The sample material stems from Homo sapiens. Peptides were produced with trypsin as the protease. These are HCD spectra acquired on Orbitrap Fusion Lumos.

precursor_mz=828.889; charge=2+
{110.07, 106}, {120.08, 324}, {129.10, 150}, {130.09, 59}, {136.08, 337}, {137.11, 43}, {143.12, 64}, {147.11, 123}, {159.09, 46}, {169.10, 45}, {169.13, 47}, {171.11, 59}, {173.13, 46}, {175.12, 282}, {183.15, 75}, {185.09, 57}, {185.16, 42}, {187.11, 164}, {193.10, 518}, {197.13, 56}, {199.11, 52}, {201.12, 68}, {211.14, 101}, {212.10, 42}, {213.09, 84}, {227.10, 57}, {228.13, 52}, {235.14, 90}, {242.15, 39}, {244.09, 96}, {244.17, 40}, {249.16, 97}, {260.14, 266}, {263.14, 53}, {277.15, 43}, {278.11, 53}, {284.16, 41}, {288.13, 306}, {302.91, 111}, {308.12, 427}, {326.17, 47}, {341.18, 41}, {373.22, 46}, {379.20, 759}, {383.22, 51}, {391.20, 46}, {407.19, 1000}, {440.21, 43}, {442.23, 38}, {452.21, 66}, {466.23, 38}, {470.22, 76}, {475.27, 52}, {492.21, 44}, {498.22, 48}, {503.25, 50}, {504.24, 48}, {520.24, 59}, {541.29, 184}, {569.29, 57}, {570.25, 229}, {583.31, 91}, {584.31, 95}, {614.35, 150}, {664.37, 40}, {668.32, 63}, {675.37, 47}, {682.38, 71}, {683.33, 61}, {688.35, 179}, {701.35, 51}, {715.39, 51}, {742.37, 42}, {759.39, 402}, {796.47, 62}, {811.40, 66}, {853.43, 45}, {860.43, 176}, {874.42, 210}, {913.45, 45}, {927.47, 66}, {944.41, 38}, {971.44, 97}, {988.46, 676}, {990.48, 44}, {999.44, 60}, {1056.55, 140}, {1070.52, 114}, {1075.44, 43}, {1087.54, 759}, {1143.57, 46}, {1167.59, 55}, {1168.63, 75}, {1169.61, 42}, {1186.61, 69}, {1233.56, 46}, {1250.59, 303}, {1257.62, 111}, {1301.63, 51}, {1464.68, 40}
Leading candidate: LGDVYVNDAFGTAHR, carrying a sodium ion in place of a proton (+21.982 Da) at an undetermined site
Reliability: good, 90%
Measured neutral mass: 1655.763 Da
Peak annotations:
mz,ion
407.19,b4
1087.54,y10
379.20,a4
988.46,y9
308.12,b3
759.39,y7
136.08,imm. Y
120.08,imm. F
1250.59,y11
175.12,y1
570.25,b5
874.42,y8
541.29,y5
688.35,y6
110.07,imm. H
971.44,y9-NH3
235.14,VY-CO internal
143.12,a2
171.11,b2
263.14,VY internal
383.22,y3
1233.56,y11-NH3
492.21,YVND internal
742.37,y7-NH3